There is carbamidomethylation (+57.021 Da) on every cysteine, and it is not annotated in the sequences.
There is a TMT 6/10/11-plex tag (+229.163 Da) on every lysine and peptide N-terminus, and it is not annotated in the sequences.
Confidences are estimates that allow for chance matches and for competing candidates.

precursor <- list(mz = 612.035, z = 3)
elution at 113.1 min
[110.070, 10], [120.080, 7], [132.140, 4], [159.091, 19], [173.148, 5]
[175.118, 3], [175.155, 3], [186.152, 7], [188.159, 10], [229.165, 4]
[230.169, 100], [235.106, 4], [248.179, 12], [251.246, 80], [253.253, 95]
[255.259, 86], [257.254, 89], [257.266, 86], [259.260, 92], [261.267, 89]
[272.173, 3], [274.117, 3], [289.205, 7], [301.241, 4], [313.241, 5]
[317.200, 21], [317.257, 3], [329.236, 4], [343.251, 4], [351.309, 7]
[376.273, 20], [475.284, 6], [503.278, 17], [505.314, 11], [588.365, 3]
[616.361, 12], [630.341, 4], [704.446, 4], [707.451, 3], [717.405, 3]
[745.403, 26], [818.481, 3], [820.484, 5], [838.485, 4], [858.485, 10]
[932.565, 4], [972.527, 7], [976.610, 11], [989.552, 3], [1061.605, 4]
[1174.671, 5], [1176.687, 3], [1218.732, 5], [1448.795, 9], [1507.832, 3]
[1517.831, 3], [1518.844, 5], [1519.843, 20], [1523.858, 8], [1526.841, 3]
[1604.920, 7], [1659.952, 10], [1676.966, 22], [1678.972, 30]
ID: SWLELNKEK
Match confidence: 0.99
PTMs: only the fixed ones; Molecular formula: C76[13C]12H143N16[15N]3O22; Share of listed intensity explained: 24%; Protein: Mitochondrial import inner membrane translocase subunit TIM50 (MGAL_10B025236, A0A8B6BG61); Observed mass: 1833.083 Da; Stretches of unproven order: none
Fragment assignments:
159.09  Imm-W
230.17  intact tag
289.21  a1
317.20  b1
376.27  y1
475.28  a2
503.28  b2
505.31  y2
588.37  a3
616.36  b3
717.41  a4
745.40  b4
858.49  b5
972.53  b6
976.61  y4
1218.73  y6

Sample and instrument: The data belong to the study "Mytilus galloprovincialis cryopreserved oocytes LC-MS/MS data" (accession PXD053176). Organism(s): Mytilus galloprovincialis. Sample conditions: material: oocytes; multiplexed conditions: seawater control, DMSO 1.5 M, ethylene glycol 1.5 M, each cryoprotectant with flash freezing or monitored slow freezing; fraction: 7. Protein digestion was performed with trypsin. Which instrument? LTQ Orbitrap Elite.